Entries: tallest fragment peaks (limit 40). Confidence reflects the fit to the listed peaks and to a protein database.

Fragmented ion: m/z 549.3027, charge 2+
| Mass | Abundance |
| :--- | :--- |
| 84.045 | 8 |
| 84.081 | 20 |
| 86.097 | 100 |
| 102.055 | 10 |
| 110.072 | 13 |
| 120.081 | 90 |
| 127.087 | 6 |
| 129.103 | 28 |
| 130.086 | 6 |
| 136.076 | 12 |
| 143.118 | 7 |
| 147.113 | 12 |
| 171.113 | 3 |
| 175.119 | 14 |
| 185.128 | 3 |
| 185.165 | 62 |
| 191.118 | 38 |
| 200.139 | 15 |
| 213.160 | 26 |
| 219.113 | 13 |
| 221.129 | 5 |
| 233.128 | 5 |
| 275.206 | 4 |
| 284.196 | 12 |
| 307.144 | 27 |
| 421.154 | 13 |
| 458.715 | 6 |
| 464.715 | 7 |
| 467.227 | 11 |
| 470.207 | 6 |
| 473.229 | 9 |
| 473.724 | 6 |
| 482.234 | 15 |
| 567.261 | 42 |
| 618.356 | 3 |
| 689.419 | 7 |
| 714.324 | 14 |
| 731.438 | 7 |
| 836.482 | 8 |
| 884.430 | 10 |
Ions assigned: y(1) +K 147.113, y(2) +K 275.206, y(6) 689.419, y(7) +F 836.482, y(1)-H2O 129.103, y(1)-NH3 130.086, immonium K-NH3 84.081, immonium F 120.081
Possible identities:
  [Carbamyl]-AFFTVDVKK (confidence 25%)
  AFFTVDVK[Carbamyl]K (confidence 5%)
Observed mass: 1096.591 Da

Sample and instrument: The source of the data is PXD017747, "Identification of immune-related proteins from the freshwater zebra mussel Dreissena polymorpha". The sample analysed here came from Dreissena polymorpha. The proteins underwent trypsin digestion. The experiment used Q Exactive HF as its mass spectrometer.